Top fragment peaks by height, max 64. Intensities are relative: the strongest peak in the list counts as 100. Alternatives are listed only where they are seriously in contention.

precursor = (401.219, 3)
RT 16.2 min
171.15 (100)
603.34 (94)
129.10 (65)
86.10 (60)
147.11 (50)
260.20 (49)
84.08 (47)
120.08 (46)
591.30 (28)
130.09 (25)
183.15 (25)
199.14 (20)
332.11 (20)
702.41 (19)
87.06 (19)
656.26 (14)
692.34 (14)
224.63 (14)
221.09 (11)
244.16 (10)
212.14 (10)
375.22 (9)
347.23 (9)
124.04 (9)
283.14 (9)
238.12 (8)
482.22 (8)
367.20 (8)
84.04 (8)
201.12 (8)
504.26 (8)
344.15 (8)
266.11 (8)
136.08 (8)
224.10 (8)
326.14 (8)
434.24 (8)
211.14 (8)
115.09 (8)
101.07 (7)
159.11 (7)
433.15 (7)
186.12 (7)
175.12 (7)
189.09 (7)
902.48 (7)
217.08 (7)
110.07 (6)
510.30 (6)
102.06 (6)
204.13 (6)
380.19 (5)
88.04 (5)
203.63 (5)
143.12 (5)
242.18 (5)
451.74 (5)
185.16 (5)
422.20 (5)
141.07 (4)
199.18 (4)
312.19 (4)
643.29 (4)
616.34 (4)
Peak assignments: 147.11 [y1 +K], 260.20 [y2 +I], 375.22 [y3 +D], 504.26 [y4 +E], 591.30 [y5 +S], 692.34 [y6 +T], 902.48 [y8 +PI], 451.74 [y8^2], 510.30 [b5], 129.10 [y1-H2O], 130.09 [y1-NH3], 242.18 [y2-H2O], 283.14 [b3-NH3], 380.19 [b4-NH3], 87.06 [a1], 332.11 [int SED], 433.15 [int TSED], 643.29 [int PITSED], 84.04 [immonium E-H2O], 84.08 [immonium K-NH3], 86.10 [immonium L/I], 88.04 [immonium D], 102.06 [immonium E]
Suggested sequence: NGKPITSEDIK
Probability: 99%
Molecular formula: C51H88N14O19; Calculated mass: 1200.6350 Da; Bonds covered: 7 of 10; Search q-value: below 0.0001; Protein: ATP-dependent 6-phosphofructokinase, muscle type (PFKM, P08237); Protein positions: 270-280; Protein's organism: Homo sapiens; Order not shown by the fragments: N1-K3, P4-I5

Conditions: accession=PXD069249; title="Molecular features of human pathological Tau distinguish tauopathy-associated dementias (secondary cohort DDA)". The sample under study is from Homo sapiens. Conditions of this sample: material: brain tissue, Brodmann area 39; extract: sarkosyl-insoluble fraction; clinical group: progressive supranuclear palsy. Cleavage enzyme: trypsin. Fragmentation: HCD; instrument: Q Exactive HF.